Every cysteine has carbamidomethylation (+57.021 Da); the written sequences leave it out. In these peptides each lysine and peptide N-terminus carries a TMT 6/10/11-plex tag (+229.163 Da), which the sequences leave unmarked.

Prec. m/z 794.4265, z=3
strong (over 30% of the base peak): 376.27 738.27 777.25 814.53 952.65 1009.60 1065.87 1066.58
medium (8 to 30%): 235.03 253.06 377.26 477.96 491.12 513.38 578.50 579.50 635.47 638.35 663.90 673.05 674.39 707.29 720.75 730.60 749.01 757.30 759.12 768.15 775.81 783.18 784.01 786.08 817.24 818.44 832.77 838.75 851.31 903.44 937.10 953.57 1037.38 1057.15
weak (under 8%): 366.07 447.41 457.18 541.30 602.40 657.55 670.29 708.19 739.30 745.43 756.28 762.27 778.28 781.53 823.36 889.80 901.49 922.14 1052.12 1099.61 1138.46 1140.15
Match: NLEAVETLGSTSVICSDK - high, 99%
Monoisotopic mass: 2380.2561 Da; Mass error: +0.6 ppm; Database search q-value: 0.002; Source protein: Potassium-transporting ATPase alpha chain 1 (ATP4A, P20648); Protein's organism: Homo sapiens; Residues whose order the peaks leave open: N1-L2, E3-A4, T7-L8, G9-S10, S12-V13
Fragment matches: {"738.27": "y4", "376.27": "y1", "578.50": "y3", "663.90": "b11-H2O++", "749.01": "y12++", "851.31": "y5", "377.26": "y1 isotope", "491.12": "y2", "1037.38": "y7", "937.10": "b16-H2O++", "673.05": "b11++", "579.50": "y3 isotope", "1099.61": "b8", "1138.46": "y8", "457.18": "b2", "657.55": "b4", "756.28": "b5", "739.30": "y4 isotope"}

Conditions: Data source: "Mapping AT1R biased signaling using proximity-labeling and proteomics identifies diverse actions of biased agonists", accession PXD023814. Biological source: Homo sapiens. Protein digestion was performed with trypsin. The data were collected using CID fragmentation. Low-resolution MS/MS; allow 0.5 m/z on fragment masses.